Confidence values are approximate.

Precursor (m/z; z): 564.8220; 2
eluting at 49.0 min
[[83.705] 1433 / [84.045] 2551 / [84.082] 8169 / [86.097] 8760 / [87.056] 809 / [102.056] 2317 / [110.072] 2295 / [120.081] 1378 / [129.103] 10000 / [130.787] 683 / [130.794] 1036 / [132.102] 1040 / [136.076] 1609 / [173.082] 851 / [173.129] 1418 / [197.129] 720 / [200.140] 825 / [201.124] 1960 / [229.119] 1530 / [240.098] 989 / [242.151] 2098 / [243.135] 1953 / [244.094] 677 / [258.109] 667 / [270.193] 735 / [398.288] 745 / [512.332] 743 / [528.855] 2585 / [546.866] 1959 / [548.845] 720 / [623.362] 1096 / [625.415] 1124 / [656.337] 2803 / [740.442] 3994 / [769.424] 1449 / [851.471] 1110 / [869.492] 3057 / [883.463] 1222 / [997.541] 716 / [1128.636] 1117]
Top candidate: RLKNLDEQL [confident]
Elemental formula: C48H85N15O16; Calculated mass: 1127.6299 Da; Precursor error: -0.4 ppm; Cleavages seen: 7 of 8; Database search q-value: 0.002; Neutral mass: 1127.629 Da; Order not fixed by the main ion series: R1-L2
Fragment matches:
| m/z | ion |
|---|---|
| 132.102 | y1 |
| 270.193 | b2 |
| 398.288 | b3 |
| 512.332 | b4 |
| 625.415 | b5 |
| 740.442 | b6 |
| 869.492 | b7 |
| 997.541 | b8 |
| 242.151 | y2-18 |
| 243.135 | y2-17 |
| 851.471 | b7-18 |
| 1128.636 | precursor |
| 84.045 | Imm-E-18 |
| 84.082 | Imm-K-17 |
| 86.097 | Imm-L/I |
| 87.056 | Imm-N |
| 102.056 | Imm-E |

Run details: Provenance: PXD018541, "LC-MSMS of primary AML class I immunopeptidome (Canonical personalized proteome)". The biological material was derived from Homo sapiens. The peptides were measured without protease digestion. The mass spectrometer used for acquisition was Q Exactive HF.